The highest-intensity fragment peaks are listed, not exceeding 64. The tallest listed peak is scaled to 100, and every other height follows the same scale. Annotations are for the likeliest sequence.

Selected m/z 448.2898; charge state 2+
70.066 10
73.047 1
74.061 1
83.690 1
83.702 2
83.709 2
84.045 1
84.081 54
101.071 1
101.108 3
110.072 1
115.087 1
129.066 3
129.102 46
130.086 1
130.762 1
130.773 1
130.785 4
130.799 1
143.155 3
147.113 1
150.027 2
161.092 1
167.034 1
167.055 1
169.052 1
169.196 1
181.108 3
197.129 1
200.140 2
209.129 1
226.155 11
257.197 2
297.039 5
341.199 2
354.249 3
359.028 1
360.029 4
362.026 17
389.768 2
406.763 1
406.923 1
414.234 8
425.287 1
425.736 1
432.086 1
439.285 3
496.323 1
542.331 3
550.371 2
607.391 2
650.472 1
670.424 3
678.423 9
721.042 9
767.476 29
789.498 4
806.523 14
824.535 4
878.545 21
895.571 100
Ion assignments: {"imm P": 70.066, "imm K-NH3": 84.081, "imm K": 101.108, "y1-H2O": 129.102, "y1-NH3": 130.086, "y1": 147.113, "y2-H2O": 200.140, "b2-NH3": 209.129, "b2": 226.155, "b3": 354.249, "p-H2O(2+)": 439.285, "y6": 542.331, "b5": 550.371, "b6": 607.391, "y7": 670.424, "b7": 678.423, "p": 895.571}
Rank 1: PKKPVGAAK
Assignment confidence: 0.60
Alternative assignments: KPKKPVGAA (0.30)

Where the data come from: The sample was prepared from Homo sapiens. Sample details: material: lung tumor tissue; clinical group: non-small cell lung carcinoma; extract: MHC class I immunoprecipitation (W6/32), eluted peptides. Take into account that no protease digestion was applied to these peptides. Instrument used: orbitrap.